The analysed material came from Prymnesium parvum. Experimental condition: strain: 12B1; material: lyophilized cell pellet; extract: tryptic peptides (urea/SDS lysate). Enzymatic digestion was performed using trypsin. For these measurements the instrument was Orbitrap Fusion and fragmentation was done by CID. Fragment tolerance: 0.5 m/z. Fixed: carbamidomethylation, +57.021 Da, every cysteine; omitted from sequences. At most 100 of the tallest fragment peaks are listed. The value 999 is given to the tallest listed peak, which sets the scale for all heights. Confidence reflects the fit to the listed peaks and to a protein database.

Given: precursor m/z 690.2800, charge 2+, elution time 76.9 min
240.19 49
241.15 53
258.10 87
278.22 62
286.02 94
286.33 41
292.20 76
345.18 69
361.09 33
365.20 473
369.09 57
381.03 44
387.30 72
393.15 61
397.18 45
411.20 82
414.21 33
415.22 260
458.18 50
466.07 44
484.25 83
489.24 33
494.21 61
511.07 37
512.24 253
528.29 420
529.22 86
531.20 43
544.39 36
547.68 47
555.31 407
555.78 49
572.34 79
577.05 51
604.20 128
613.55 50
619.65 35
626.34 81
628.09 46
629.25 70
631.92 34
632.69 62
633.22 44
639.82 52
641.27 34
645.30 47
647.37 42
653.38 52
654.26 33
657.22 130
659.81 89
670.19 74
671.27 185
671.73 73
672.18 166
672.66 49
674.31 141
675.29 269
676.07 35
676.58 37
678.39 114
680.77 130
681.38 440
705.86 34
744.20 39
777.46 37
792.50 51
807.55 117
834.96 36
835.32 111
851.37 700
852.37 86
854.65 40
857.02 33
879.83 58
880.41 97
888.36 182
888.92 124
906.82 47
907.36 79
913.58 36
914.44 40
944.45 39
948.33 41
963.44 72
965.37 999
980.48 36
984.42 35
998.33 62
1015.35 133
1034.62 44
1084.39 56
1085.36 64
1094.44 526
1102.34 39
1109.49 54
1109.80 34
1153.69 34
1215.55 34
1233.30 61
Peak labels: 258.10 a3; 278.22 y2; 286.02 b3; 365.20 y3; 387.30 a4; 397.18 b4-H2O; 415.22 b4; 512.24 b5-NH3; 528.29 y4; 604.20 y9^2+; 670.19 y5-H2O; 671.27 y5-NH3; 674.31 b6-H2O; 675.29 b6-NH3; 681.38 p-H2O^2+; 835.32 b7-NH3; 851.37 y6; 852.37 b7; 948.33 y7-NH3; 965.37 y7; 998.33 b8-NH3; 1015.35 b8; 1084.39 b9-H2O; 1085.36 b9-NH3; 1094.44 y8; 1102.34 b9; 1215.55 b10-H2O
Sequences that fit:
1. N(+0.98)GLENYCYSMK	98%
Theoretical neutral mass: 1378.5533 Da
Precursor mass error: -5.7 ppm
Bond coverage: 7 of 10
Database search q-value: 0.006
Observed mass: 1378.545 Da
Residues whose order the peaks leave open: N1-G2, Y6-C7, M10-K11